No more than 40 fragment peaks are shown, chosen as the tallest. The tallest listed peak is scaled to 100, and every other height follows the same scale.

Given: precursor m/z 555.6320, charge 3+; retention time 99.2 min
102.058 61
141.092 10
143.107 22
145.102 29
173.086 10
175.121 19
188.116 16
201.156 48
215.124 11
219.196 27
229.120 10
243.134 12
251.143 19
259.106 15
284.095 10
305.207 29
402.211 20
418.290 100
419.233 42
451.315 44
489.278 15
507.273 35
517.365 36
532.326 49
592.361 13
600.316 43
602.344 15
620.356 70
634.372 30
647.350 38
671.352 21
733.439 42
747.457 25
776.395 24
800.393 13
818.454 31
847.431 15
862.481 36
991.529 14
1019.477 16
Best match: [iTRAQ8plex]-IVEGDAEDLPFR - almost certain, 99%
Chemical formula: C67[13C]7H117N18[15N]O24
Theoretical neutral mass: 1663.8724 Da
Mass error: +1.1 ppm
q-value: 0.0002
Source protein: Putative 2-methyl-6-phytyl-1,4-hydroquinone methyltransferase (Lalb_Chr06g0162751, A0A6A5NEN0)
Observed mass: 1663.874 Da
Stretches of unproven order: G4-D5, P10-F11
Marked peaks: 175.121 -> y(1), 402.211 -> y(3)-NH3, 418.290 -> b(1), 419.233 -> y(3), 517.365 -> b(2), 532.326 -> y(4), 647.350 -> y(5), 776.395 -> y(6), 818.454 -> b(5), 847.431 -> y(7), 1019.477 -> y(9)
Apparently also in the isolation window: [iTRAQ8plex]-DSLLEEAC[Methylthio]K[iTRAQ8plex], charge 3, m/z 554.63; its peaks: 451.315 -> y(1), 507.273 -> b(2), 600.316 -> y(2), 620.356 -> b(3), 671.352 -> y(3), 733.439 -> b(4), 800.393 -> y(4), 862.481 -> b(5), 991.529 -> b(6)

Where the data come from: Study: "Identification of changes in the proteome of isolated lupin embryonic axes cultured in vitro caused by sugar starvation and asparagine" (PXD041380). Organisms in this study: Lupinus albus and Lupinus mutabilis. Axes ground in liquid nitrogen, Tris buffer extraction, TCA/acetone precipitation, FASP digestion, iTRAQ 8plex labelling, pooled, high-pH reversed-phase fractionation (25 fractions), LC-MS/MS on Q Exactive. Conditions of this sample: material: embryonic axes; time: 96 h in vitro culture; medium: Heller medium. Proteolysis was carried out with trypsin. The mass spectrometer was Q Exactive.